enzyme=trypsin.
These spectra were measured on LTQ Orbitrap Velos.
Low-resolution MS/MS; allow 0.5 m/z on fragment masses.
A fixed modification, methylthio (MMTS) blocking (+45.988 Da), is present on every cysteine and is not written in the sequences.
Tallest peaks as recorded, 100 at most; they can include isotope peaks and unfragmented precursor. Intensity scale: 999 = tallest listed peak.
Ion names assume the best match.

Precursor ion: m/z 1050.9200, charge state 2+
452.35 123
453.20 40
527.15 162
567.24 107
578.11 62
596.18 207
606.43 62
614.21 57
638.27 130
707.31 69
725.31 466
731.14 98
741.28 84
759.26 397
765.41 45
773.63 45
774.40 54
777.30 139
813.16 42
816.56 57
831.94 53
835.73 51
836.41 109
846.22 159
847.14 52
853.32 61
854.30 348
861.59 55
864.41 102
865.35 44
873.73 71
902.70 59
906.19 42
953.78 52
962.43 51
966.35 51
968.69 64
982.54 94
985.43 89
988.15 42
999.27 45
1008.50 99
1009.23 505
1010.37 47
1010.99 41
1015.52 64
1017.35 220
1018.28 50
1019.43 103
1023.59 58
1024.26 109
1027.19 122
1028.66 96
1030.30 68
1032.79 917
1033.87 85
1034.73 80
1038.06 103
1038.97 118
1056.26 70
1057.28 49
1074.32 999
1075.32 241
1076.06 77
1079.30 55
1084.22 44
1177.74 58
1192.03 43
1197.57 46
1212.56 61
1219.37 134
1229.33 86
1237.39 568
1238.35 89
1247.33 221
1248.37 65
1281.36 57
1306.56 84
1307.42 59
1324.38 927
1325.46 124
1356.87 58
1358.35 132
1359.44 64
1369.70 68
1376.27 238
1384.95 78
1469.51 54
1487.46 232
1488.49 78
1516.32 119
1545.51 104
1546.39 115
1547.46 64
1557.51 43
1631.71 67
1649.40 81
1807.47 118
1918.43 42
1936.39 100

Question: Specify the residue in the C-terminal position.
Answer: Lysine, symbol K.

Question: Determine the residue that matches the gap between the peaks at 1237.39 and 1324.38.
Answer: The residue mass of serine (S) is 87.03, which matches the gap of 86.99.

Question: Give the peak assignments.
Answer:
m/z 1074.32: y10
m/z 1324.38: y12
m/z 1237.39: y11
m/z 1009.23: b9-18
m/z 725.31: y7
m/z 759.26: b7-18
m/z 854.30: y8
m/z 1075.32: y10 iso1
m/z 1376.27: b12
m/z 1487.46: y13
m/z 1247.33: b11
m/z 1017.35: y9
m/z 596.18: b6-18
m/z 527.15: b5
m/z 846.22: b8-18
m/z 777.30: b7
m/z 1219.37: y11-18 or a11
m/z 1358.35: b12-18
m/z 638.27: y6
m/z 1325.46: y12 iso1
m/z 452.35: y4
m/z 1027.19: b9
m/z 1516.32: b14-18
m/z 1807.47: b17
m/z 836.41: y8-18 or a8
m/z 567.24: y5
m/z 864.41: b8
m/z 1238.35: y11 iso1
m/z 1229.33: b11-18
m/z 1649.40: b15
m/z 1488.49: y13 iso1
m/z 873.73: y16^2
m/z 707.31: y7-18
m/z 1248.37: b11 iso1
m/z 614.21: b6
m/z 1469.51: y13-18
m/z 1018.28: y9 iso1
m/z 1084.22: b10
m/z 865.35: b8 iso1
m/z 1557.51: y14-17

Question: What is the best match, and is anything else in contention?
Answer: [-17.0265]-QNEDGSYSYGYESADGTFK, confident

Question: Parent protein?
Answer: Cuticular protein (BEMITA_LOCUS6404, A0A9P0A697), residues 61 to 79.

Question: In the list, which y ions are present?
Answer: y4, y5, y6, y7, y8, y9, y10, y11, y12, y13 and y16.